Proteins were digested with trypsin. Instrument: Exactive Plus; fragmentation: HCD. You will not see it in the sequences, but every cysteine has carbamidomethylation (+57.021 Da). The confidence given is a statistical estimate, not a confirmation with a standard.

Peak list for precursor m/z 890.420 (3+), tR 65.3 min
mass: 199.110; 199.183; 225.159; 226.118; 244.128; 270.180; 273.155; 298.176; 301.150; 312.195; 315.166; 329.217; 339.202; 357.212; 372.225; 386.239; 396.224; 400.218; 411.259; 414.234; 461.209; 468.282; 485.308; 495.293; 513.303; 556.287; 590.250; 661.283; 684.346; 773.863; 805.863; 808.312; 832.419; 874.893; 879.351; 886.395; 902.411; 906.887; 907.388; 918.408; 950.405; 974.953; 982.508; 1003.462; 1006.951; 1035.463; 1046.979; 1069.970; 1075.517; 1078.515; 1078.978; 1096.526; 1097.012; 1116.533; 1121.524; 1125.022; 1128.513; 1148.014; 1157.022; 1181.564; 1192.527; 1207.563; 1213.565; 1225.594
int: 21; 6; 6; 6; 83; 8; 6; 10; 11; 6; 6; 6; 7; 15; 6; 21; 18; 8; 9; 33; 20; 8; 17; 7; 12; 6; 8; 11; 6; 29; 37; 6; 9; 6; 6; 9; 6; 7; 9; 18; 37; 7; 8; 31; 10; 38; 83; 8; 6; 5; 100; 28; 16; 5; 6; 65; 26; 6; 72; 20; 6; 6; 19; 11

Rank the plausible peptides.
SGVLGVSGLSSDFRDIEAAM(ox)AEGNDR
Confidence: high

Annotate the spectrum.
m/z 226.118: b3-H2O
m/z 244.128: b3
m/z 270.180: GVL internal
m/z 301.150: GVSG internal
m/z 329.217: a4
m/z 339.202: b4-H2O
m/z 357.212: b4
m/z 386.239: a5
m/z 396.224: b5-H2O
m/z 414.234: b5
m/z 461.209: y4
m/z 485.308: a6
m/z 495.293: b6-H2O
m/z 513.303: b6
m/z 590.250: y5
m/z 661.283: y6
m/z 773.863: y14-CH4SO 2+
m/z 805.863: y14 2+
m/z 874.893: y16-CH4SO 2+
m/z 879.351: y8
m/z 886.395: y9-CH4SO
m/z 906.887: y16 2+
m/z 907.388: y16 2+ 13C
m/z 950.405: y9
m/z 974.953: y18-CH4SO 2+
m/z 1003.462: y19-CH4SO 2+
m/z 1006.951: y18 2+
m/z 1035.463: y19 2+
m/z 1046.979: y20-CH4SO 2+
m/z 1069.970: y20-H2O 2+
m/z 1078.978: y20 2+
m/z 1125.022: b23-NH3 2+
m/z 1128.513: y21 2+
m/z 1148.014: y22-H2O 2+
m/z 1157.022: y22 2+
m/z 1181.564: y23-CH4SO 2+
m/z 1192.527: y11
m/z 1213.565: y23 2+

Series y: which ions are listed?
y4, y5, y6, y8, y9, y11, y14, y16, y18, y19, y20, y21, y22 and y23.

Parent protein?
Acetate kinase (ackA, Q2RJY3), residues 271 to 296.